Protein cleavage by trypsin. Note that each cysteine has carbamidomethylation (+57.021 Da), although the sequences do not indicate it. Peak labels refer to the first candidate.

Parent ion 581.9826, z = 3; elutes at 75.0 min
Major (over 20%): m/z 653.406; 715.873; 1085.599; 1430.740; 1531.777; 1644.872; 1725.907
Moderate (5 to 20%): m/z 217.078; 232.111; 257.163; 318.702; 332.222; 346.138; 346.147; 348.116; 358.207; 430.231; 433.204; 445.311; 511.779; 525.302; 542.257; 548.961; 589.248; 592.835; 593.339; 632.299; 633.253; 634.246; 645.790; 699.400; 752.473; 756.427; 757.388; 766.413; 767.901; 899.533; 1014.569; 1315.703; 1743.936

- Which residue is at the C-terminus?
  K = lysine.

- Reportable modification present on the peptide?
  Modifications to report: none.

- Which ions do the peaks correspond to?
  332.222 (y3), 445.311 (y4), 653.406 (y6), 752.473 (y7), 899.533 (y8), 1014.569 (y9), 1085.599 (y10), 592.835 (y11(2+)), 1315.703 (y12), 1430.740 (y13), 715.873 (y13(2+)), 1531.777 (y14), 1644.872 (y15), 548.961 (y15(3+)), 757.388 (y14-H2O(2+)), 542.257 (b5-H2O), 1743.936 (p), 433.204 (internal-VADF)

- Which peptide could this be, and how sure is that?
  VLTDMVADFVAHIGKK
Estimated confidence: 99%